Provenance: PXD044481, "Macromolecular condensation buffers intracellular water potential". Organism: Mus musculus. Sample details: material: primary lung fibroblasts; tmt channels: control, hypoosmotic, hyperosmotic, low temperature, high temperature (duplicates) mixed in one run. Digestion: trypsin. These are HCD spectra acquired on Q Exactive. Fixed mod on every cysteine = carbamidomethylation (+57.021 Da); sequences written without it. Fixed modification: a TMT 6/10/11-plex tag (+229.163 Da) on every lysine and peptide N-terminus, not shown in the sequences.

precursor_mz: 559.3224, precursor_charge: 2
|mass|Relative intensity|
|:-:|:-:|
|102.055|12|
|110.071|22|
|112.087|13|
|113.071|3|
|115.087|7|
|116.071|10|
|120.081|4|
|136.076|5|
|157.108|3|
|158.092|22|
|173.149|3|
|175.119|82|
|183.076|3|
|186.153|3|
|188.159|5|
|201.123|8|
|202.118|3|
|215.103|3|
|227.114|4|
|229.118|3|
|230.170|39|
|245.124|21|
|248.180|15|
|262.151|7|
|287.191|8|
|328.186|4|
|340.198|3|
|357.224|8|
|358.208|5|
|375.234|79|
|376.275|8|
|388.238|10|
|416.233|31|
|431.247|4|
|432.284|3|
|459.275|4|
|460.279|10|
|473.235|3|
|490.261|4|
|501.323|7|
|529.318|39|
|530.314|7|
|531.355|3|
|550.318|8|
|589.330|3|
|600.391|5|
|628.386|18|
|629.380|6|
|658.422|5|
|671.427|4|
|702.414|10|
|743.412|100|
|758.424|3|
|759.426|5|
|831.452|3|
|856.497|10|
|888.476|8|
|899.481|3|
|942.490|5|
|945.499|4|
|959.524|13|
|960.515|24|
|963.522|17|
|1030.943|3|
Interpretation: GELVDLSR
ID confidence: near certain
Modifications: only the fixed ones
Calculated monoisotopic mass: 1116.6342 Da
Mass error: -3.5 ppm
Explained intensity: 71%
Cleavages seen: 7 of 7
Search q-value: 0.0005
Protein: Coiled-coil and C2 domain-containing protein 1A (Cc2d1a, Q8K1A6)
Residues the ladder does not order: none
Ions assigned:
mz,ion
175.119,y1
262.151,y2
375.234,y3
490.261,y4
589.330,y5
702.414,y6
831.452,y7
287.191,b1
416.233,b2
529.318,b3
628.386,b4
743.412,b5
856.497,b6
157.108,y1-H2O
158.092,y1-NH3
245.124,y2-NH3
357.224,y3-H2O
358.208,y3-NH3
473.235,y4-NH3
388.238,a2
501.323,a3
600.391,a4
550.318,precursor-H2O(2+)
201.123,int LS
215.103,int VD
229.118,int DL
328.186,int LVD
102.055,Imm-E
112.087,Imm-R-NH3
230.170,tag ion